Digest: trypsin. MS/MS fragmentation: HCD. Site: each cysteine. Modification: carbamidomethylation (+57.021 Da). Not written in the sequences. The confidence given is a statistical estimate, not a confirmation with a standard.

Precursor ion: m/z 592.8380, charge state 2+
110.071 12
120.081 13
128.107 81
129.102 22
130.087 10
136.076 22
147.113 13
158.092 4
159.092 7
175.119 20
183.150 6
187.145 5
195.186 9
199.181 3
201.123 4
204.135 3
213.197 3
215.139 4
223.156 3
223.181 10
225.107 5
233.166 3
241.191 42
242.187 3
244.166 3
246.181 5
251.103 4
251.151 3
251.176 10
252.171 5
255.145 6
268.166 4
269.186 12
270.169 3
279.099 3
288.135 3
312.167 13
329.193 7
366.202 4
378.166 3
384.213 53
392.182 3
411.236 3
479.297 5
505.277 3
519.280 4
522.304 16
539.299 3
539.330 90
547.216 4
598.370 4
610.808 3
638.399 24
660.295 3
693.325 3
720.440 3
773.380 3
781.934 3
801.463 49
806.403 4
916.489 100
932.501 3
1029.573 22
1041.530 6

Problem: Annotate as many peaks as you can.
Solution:
a1 128.107
Y immonium 136.076
y1-17 158.092
y1 175.119
a2 241.191
internal-DY-28 251.103
b2-18 251.176
y2-17 255.145
internal-PIG 268.166
b2 269.186
y5^2 270.169
internal-DY 279.099
y3-17 312.167
y3 329.193
b3-18 366.202
internal-DYV 378.166
b3 384.213
internal-LDY 392.182
y5-17 522.304
y5 539.330
y6 638.399
y7 801.463
y8 916.489
y9 1029.573

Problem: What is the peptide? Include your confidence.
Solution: [Acetyl]-LLDYVPIGPR
Posterior probability: 0.99

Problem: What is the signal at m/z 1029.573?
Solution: m/z 1029.573 represents y9, namely the last 9 residues (LDYVPIGPR), charge 1+.

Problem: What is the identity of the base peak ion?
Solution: That peak, m/z 916.489, is y8: the last 8 residues (DYVPIGPR), charge 1+.